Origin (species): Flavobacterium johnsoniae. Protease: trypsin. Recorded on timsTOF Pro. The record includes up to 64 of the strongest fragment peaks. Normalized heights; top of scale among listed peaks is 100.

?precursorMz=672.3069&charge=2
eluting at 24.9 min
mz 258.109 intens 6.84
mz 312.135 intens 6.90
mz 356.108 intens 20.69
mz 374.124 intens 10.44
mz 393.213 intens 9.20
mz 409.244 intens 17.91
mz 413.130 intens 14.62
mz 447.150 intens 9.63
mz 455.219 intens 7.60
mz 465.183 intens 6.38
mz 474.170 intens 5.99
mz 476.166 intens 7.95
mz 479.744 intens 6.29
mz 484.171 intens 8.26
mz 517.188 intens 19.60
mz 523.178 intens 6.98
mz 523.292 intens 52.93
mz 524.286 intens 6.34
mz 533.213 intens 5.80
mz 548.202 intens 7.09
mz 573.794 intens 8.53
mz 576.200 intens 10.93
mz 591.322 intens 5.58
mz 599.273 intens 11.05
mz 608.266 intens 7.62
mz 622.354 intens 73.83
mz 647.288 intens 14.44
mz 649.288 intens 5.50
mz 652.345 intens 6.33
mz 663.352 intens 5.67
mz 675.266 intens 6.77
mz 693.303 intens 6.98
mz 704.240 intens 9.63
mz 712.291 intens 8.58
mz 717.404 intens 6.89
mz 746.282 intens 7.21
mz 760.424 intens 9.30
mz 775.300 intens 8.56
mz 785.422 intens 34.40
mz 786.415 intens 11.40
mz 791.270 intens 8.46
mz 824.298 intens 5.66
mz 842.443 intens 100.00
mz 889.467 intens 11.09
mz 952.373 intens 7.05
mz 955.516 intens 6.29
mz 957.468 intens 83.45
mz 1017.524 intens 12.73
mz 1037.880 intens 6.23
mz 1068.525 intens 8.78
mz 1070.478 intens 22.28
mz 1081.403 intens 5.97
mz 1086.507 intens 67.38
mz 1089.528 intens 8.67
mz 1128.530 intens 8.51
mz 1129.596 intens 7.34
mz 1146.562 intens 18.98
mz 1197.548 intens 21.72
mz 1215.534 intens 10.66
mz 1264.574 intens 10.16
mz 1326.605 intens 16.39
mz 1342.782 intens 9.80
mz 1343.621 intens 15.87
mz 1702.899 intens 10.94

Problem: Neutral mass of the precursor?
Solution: First m/z − 1.00728, then × 2: 1342.599 Da.

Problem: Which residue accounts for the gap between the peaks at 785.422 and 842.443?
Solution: The separation is 57.021, consistent with glycine (G) at residue mass 57.021.

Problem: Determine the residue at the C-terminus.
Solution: Lysine (K).

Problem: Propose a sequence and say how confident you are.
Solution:
* GAEEDGYVNYVK | 0.99

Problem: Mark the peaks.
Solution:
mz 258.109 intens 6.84 b3
mz 312.135 intens 6.90 ?
mz 356.108 intens 20.69 ?
mz 374.124 intens 10.44 ?
mz 393.213 intens 9.20 y6++
mz 409.244 intens 17.91 y3
mz 413.130 intens 14.62 ?
mz 447.150 intens 9.63 ?
mz 455.219 intens 7.60 ?
mz 465.183 intens 6.38 ?
mz 474.170 intens 5.99 ?
mz 476.166 intens 7.95 ?
mz 479.744 intens 6.29 ?
mz 484.171 intens 8.26 b5-H2O
mz 517.188 intens 19.60 ?
mz 523.178 intens 6.98 ?
mz 523.292 intens 52.93 y4
mz 524.286 intens 6.34 ?
mz 533.213 intens 5.80 ?
mz 548.202 intens 7.09 ?
mz 573.794 intens 8.53 ?
mz 576.200 intens 10.93 ?
mz 591.322 intens 5.58 ?
mz 599.273 intens 11.05 y10-H2O++
mz 608.266 intens 7.62 ?
mz 622.354 intens 73.83 y5
mz 647.288 intens 14.44 ?
mz 649.288 intens 5.50 ?
mz 652.345 intens 6.33 ?
mz 663.352 intens 5.67 ?
mz 675.266 intens 6.77 ?
mz 693.303 intens 6.98 ?
mz 704.240 intens 9.63 b7-H2O
mz 712.291 intens 8.58 ?
mz 717.404 intens 6.89 ?
mz 746.282 intens 7.21 ?
mz 760.424 intens 9.30 ?
mz 775.300 intens 8.56 ?
mz 785.422 intens 34.40 y6
mz 786.415 intens 11.40 ?
mz 791.270 intens 8.46 ?
mz 824.298 intens 5.66 ?
mz 842.443 intens 100.00 y7
mz 889.467 intens 11.09 ?
mz 952.373 intens 7.05 ?
mz 955.516 intens 6.29 ?
mz 957.468 intens 83.45 y8
mz 1017.524 intens 12.73 ?
mz 1037.880 intens 6.23 ?
mz 1068.525 intens 8.78 ?
mz 1070.478 intens 22.28 ?
mz 1081.403 intens 5.97 b10-NH3
mz 1086.507 intens 67.38 y9
mz 1089.528 intens 8.67 ?
mz 1128.530 intens 8.51 ?
mz 1129.596 intens 7.34 ?
mz 1146.562 intens 18.98 ?
mz 1197.548 intens 21.72 y10-H2O
mz 1215.534 intens 10.66 y10
mz 1264.574 intens 10.16 ?
mz 1326.605 intens 16.39 ?
mz 1342.782 intens 9.80 ?
mz 1343.621 intens 15.87 ?
mz 1702.899 intens 10.94 ?

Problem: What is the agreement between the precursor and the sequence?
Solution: The computed m/z is 672.3093; the error is therefore -3.6 ppm.

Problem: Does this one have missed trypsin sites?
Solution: No missed cleavages.

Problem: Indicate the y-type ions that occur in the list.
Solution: y3, y4, y5, y6, y7, y8, y9 and y10.

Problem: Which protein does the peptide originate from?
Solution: Glutamate dehydrogenase (SAMN05444388_109106, A0A1M5S3S6), residues 416 to 427.